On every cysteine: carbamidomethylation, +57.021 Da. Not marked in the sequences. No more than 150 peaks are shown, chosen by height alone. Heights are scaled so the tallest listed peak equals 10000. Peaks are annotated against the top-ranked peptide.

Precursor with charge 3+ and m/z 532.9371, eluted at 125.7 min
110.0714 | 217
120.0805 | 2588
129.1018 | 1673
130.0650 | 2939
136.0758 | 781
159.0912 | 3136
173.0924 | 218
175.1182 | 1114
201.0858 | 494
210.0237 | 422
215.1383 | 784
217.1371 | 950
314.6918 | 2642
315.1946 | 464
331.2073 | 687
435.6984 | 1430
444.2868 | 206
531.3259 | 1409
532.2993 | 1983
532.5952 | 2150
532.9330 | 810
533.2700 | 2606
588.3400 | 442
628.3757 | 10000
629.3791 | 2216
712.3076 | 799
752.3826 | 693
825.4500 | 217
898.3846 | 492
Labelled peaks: 110.07 (imm. H), 159.09 (imm. W), 175.12 (y1), 217.14 (a2), 314.69 (y6++), 315.19 (y6++ 13C), 331.21 (y3), 444.29 (y4), 531.33 (y5), 532.93 (precursor+++), 628.38 (y6), 629.38 (y6 13C), 712.31 (b6), 898.38 (b7)
Sequence: MISHDQWAPSLGVR
Estimated probability: 99%
Elemental formula: C70H109N21O20S | Theoretical neutral mass: 1595.7878 Da | Source protein: DNA 3'-5' helicase (PP_3681, Q88GN9) | Protein positions: 1-14 | Protein's organism: Pseudomonas putida | Precursor neutral mass: 1595.789 Da

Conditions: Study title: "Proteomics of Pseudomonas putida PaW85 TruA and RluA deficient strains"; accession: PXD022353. Derived from Pseudomonas putida KT2440. Sample details: strain: PaW85 (KT2440 isogenic); material: whole cells; genotype: truA deletion; medium: M9 glucose + casamino acids; time: mid-log phase. Protein digestion was performed with trypsin. Measured on LTQ Orbitrap XL.